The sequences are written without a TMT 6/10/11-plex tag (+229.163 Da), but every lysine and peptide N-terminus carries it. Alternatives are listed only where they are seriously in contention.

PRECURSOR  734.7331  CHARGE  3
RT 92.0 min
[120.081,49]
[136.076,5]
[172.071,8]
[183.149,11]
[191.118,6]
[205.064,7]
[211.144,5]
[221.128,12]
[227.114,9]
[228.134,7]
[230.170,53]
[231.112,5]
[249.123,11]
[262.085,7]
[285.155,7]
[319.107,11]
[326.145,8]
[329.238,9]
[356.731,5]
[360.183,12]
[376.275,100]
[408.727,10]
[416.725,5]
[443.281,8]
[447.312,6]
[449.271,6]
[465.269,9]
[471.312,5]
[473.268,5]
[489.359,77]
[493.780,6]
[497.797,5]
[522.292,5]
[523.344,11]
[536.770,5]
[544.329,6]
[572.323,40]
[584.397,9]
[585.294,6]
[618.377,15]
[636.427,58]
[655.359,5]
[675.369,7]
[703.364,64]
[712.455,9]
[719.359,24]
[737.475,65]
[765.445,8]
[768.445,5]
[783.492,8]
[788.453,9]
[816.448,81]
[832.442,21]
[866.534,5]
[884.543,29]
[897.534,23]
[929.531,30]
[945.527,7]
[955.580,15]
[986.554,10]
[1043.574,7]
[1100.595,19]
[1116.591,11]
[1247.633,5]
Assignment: VNEMIIGGGM[Oxidation]AFTFLK (very strong)
Calculated mass: 2201.1994 Da
Mass error: -10.0 ppm
Matched intensity: 74%
Order not fixed by the main ion series: none
Peak annotations: 376.275 (y1), 489.359 (y2), 636.427 (y3), 737.475 (y4), 884.543 (y5), 955.580 (y6), 329.238 (b1), 443.281 (b2), 572.323 (b3), 703.364 (b4), 816.448 (b5), 929.531 (b6), 986.554 (b7), 1043.574 (b8), 1100.595 (b9), 1247.633 (b10), 866.534 (y5-18), 544.329 (a3), 675.369 (a4), 788.453 (a5), 172.071 (GGG internal), 205.064 (GM[Oxidation] internal), 221.128 (FT-28 internal), 228.134 (IGG internal), 231.112 (FT-18 internal), 249.123 (FT internal), 262.085 (GGM[Oxidation] internal), 285.155 (IGGG internal), 319.107 (GGGM[Oxidation] internal), 120.081 (Imm-F), 230.170 (cleaved tag)

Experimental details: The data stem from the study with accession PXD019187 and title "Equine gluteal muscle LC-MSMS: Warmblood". The sample was sourced from Equus caballus. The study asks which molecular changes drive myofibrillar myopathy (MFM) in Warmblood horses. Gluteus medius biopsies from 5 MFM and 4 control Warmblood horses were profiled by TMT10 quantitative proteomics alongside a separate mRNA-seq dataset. Sample details: strain: Warmblood; material: gluteus medius muscle; mixed groups: myofibrillar myopathy and control horses in one TMT10 set; extract: RIPA buffer protein extract, tryptic peptides. Peptides were produced with trypsin as the protease. Spectrometer: Q Exactive HF.